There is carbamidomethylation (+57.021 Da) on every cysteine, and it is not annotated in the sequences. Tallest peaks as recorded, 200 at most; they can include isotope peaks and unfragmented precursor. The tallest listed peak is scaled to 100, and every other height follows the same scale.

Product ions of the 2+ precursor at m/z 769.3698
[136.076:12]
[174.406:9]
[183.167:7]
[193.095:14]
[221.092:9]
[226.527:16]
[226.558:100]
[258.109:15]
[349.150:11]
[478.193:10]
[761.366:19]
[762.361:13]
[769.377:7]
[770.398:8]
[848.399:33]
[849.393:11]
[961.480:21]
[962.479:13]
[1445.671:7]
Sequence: GYQEVISPNMSNAK
Confidence: 90%
Modifications: none | Share of listed intensity explained: 47% | Cleavages seen: 6 of 13 | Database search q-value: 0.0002 | Source protein: Probable threonine--tRNA ligase, cytoplasmic (FOMPIDRAFT_1026618, S8F2H6) | Residues: 366-379
Labelled peaks:
761.366  y7
848.399  y8
961.480  y9
221.092  b2
349.150  b3
478.193  b4
193.095  a2
258.109  int. QE
136.076  immonium Y
962.479  y9+i

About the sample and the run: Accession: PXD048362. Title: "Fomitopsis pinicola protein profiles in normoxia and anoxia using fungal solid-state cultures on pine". The origin of the sample is Fomitopsis pinicola. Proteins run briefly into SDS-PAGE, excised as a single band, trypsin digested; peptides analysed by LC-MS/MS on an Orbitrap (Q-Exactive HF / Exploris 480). Digestion protease: trypsin. Instrument of acquisition: Orbitrap Exploris 480.